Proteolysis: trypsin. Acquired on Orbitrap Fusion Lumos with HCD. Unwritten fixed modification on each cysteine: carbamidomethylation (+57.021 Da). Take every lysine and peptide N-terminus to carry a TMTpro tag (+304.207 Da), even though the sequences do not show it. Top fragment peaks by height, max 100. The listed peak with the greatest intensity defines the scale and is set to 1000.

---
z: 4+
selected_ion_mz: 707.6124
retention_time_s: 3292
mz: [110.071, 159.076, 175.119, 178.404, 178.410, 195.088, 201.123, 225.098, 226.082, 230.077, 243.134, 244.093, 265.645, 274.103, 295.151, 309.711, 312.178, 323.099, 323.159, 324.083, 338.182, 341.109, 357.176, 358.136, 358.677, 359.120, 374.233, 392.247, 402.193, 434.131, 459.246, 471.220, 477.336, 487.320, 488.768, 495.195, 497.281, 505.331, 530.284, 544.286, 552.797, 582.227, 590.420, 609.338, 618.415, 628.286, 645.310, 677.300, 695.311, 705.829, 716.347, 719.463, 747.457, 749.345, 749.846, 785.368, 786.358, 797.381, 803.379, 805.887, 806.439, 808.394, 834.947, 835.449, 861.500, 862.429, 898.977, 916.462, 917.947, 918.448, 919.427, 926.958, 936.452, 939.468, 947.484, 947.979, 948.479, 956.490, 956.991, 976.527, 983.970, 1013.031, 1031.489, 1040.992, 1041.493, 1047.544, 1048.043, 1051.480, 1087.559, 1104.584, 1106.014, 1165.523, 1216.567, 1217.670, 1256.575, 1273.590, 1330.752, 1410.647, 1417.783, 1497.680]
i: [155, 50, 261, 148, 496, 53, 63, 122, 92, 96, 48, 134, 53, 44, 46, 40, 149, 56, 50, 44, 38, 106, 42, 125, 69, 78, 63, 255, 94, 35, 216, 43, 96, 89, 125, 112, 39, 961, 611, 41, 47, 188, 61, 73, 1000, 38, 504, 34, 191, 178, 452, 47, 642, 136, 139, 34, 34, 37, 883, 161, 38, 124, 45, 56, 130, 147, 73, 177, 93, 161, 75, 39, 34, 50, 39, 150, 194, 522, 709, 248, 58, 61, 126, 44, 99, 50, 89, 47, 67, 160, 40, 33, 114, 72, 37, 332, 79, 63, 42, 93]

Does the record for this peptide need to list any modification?
The answer is no.

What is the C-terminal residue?
Residue: arginine (R).

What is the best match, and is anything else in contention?
SLLENDQLLSHGGQDLSADAFHR
Estimated probability: 0.99

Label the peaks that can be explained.
110.071,immonium H
159.076,int SA
175.119,y1
195.088,int HG
201.123,int LS
225.098,int SH
226.082,int EN-H2O
230.077,int ND
243.134,int LE
244.093,int EN
265.645,y4^2
274.103,int SAD
295.151,y2-NH3
312.178,y2
323.159,y5^2
338.182,int LSH
341.109,int END-H2O
357.176,int LEN
358.136,int NDQ
358.677,y6^2
359.120,int END
392.247,b1
402.193,y7^2
459.246,y3
471.220,int NDQL
477.336,a2
487.320,b2-H2O
505.331,b2
530.284,y4
590.420,a3
618.415,b3
628.286,y5-NH3
645.310,y5
705.829,y13^2
716.347,y6
719.463,a4
747.457,b4
749.345,y14^2
749.846,y14^2 isotope
785.368,y7-H2O
786.358,y7-NH3
797.381,y15-NH3^2
803.379,y7
805.887,y15^2
806.439,b12^2
834.947,b13^2
835.449,b13^2 isotope
861.500,b5
862.429,y16^2
898.977,b14^2
916.462,y8
917.947,y17-NH3^2
918.448,y17-NH3^2 isotope
947.484,b15-H2O^2
947.979,b15-NH3^2
948.479,b15-NH3^2 isotope
956.490,b15^2
956.991,b15^2 isotope
976.527,b6
983.970,y18^2
1013.031,b16^2
1031.489,y9
1040.992,y19^2
1041.493,y19^2 isotope
1047.544,b17-H2O^2
1048.043,b17-NH3^2
1087.559,b7-NH3
1104.584,b7
1216.567,y11
1217.670,b8
1256.575,y12-NH3
1273.590,y12
1330.752,b9
1410.647,y13
1417.783,b10
1497.680,y14

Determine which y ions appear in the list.
y1, y2, y3, y4, y5, y6, y7, y8, y9, y11, y12, y13, y14, y15, y16, y18 and y19.

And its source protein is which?
Tuftelin-interacting protein 11 (TFIP11, Q9UBB9), residues 457 to 479.

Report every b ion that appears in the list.
b1, b2, b3, b4, b5, b6, b7, b8, b9, b10, b12, b13, b14, b15 and b16.

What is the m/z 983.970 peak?
Identity of m/z 983.970: y18^2 - the last 18 residues (DQLLSHGGQDLSADAFHR), charge 2+.